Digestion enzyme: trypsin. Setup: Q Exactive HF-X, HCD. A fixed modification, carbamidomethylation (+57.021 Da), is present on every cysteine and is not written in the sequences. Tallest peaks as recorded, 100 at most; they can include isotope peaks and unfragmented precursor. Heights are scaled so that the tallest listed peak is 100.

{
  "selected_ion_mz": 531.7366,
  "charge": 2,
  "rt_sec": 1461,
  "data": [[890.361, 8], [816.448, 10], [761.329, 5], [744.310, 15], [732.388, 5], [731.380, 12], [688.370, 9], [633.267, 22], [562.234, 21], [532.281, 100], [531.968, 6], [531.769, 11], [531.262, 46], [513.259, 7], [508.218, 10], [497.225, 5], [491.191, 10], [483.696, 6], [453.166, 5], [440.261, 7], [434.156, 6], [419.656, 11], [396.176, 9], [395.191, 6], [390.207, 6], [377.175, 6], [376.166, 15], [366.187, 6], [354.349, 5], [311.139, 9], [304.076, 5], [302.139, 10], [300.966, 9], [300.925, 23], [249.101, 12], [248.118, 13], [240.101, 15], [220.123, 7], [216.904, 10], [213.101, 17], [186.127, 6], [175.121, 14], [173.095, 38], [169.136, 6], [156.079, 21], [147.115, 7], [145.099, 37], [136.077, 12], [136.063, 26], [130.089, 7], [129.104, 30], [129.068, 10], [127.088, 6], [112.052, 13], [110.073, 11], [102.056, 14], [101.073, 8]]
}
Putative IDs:
1) TAEQAADYGH (confidence 0.99)
Modifications: none
Calculated mass: 1061.4414 Da
Precursor mass error: +16.2 ppm
Bond coverage: 8 of 9
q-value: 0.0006
Protein's organism: Carnobacterium divergens
Precursor neutral mass: 1061.459 Da
Specificity: one end was not made by the enzyme
Peaks accounted for:
  156.079 y(1)
  213.101 y(2)
  376.166 y(3)
  491.191 y(4)
  562.234 y(5)
  633.267 y(6)
  761.329 y(7)
  173.095 b(2)
  302.139 b(3)
  744.310 y(7)-NH3
  145.099 a(2)
  101.073 imm Q
  102.056 imm E
  110.073 imm H
  136.077 imm Y